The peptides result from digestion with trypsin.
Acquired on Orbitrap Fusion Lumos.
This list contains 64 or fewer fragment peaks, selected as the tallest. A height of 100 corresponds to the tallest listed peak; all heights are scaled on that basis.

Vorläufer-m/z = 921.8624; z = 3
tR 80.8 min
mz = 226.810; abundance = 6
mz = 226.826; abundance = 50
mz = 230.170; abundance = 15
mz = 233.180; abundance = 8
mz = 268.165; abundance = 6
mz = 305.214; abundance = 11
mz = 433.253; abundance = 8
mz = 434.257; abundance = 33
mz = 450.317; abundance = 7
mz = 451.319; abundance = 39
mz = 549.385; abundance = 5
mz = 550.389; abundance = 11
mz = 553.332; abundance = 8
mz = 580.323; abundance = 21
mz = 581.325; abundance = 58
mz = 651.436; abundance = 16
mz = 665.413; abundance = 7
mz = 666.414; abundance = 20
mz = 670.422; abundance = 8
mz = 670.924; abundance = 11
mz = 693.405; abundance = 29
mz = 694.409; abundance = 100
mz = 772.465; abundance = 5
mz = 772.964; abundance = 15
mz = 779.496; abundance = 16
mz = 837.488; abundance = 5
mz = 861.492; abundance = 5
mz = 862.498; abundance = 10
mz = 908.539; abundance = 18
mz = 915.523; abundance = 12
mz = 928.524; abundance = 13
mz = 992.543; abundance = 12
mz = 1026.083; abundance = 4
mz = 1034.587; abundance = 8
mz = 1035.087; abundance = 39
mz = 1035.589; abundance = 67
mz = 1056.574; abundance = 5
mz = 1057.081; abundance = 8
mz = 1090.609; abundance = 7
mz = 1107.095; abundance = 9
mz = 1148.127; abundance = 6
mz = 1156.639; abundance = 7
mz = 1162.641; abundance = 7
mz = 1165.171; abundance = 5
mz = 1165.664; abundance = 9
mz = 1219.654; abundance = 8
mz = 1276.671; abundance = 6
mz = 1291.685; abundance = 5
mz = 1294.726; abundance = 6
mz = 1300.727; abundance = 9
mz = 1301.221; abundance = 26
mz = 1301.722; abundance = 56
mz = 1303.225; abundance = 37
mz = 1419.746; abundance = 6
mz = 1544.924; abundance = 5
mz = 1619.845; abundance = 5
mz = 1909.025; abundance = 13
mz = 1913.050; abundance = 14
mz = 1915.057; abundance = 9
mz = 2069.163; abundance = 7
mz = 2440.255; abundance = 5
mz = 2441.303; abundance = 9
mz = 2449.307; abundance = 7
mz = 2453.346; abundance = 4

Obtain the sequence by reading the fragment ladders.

A precursor at m/z 921.8624 with charge 3+ means a neutral mass of 2762.565 Da.

Reading from the C-terminal end, the y series starts at water plus a proton (19.018):
y1 451.319: +432.301 = K(+304.21)
y2 550.389: +99.070 = V
y3 651.436: +101.047 = T
y4 779.496: +128.060 = Q
y5 908.539: +129.043 = E
y ion 1544.924: +636.385 = an unresolved gap
Delta mass, final y ion to intact peptide (MH+): 1218.65 = an unresolved gap

The b-ion series, read from the N-terminus, with a start of 1.007 (one proton):
b1 434.257: +433.250 = E with the terminal +304.21
b2 581.325: +147.068 = F
b3 694.409: +113.084 = L/I
b5 862.498: +168.089 = maybe A + P; order not shown
b7 1090.609: +228.111 = maybe D + L/I, or E + V, or M + P; order not shown
b8 1219.654: +129.045 = E
b9 1276.671: +57.017 = G

The complement of y 908.539 lies 579.37 from b 1276.671: maybe F + K(+304.21); order not shown

Sequence with mass gaps: [TMTpro]-EFL[168.089][228.111]EG[579.37]EQTVK[TMTpro]. L is written for L/I.

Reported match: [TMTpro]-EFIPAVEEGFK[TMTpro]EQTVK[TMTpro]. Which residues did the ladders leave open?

PA accounts for the 168.089 gap (calc. 168.090).
VE accounts for the 228.111 gap (calc. 228.111).
FK[TMTpro] accounts for the 579.37 gap (calc. 579.371).
Peptide mass: 2762.568 Da (calculated).

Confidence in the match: 99%
Assigned peaks: 268.165 = internal-PAV; 305.214 = whole tag; 434.257 = b1; 451.319 = y1; 550.389 = y2; 553.332 = a2; 581.325 = b2; 651.436 = y3; 666.414 = a3; 670.924 = y6^2; 694.409 = b3; 772.964 = y8^2; 779.496 = y4; 837.488 = y9^2; 862.498 = b5; 908.539 = y5; 928.524 = b11^2; 1035.589 = y13^2; 1057.081 = b13^2; 1090.609 = b7; 1148.127 = b15-18^2; 1165.664 = y15^2; 1219.654 = b8; 1276.671 = b9; 1544.924 = y8